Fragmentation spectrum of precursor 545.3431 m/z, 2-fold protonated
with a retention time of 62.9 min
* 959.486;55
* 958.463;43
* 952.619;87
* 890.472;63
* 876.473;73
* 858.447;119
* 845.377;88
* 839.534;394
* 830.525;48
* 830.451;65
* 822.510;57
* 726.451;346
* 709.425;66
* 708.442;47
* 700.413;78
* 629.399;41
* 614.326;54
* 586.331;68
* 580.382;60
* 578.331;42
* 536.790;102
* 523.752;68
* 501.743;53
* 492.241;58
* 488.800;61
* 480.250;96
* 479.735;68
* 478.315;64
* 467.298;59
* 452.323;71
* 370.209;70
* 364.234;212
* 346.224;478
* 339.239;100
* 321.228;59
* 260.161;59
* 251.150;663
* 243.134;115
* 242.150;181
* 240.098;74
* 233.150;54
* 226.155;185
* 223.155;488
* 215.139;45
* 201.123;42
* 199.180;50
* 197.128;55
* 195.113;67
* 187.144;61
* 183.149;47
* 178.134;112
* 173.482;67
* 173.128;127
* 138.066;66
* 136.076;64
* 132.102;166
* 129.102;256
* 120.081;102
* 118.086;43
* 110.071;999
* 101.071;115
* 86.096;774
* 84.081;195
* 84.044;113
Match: HLLPKLQQL
Probability correct: 0.99
Mods: none; Chemical formula: C51H88N14O12; Monoisotopic mass: 1088.6706 Da; Precursor mass error: +0.9 ppm; Bond coverage: 6 of 8; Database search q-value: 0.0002; Protein match: Centrosomal protein of 72 kDa (CEP72, Q9P209); Location: 126-134; Protein's organism: Homo sapiens; Neutral mass: 1088.672 Da
Interpreted peaks: 132.10 is y1 +L, 260.16 is y2 +Q, 629.40 is y5 +KLQ, 726.45 is y6 +P, 839.53 is y7 +L, 952.62 is y8 +L, 251.15 is b2 +HL, 364.23 is b3 +L, 830.53 is b7, 242.15 is y2-18, 243.13 is y2-17, 370.21 is y3-18, 709.43 is y6-17, 822.51 is y7-17, 346.22 is b3-18, 223.16 is a2, 226.16 is PK internal, 339.24 is LPK internal, 452.32 is LLPK internal, 467.30 is PKLQ internal, 84.04 is imm. Q-17, 84.08 is imm. K-17, 86.10 is imm. L/I, 101.07 is imm. Q, 110.07 is imm. H

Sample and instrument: The origin of the sample is Homo sapiens. Protease digestion: not performed. Note that the data were acquired on Orbitrap Fusion with HCD fragmentation.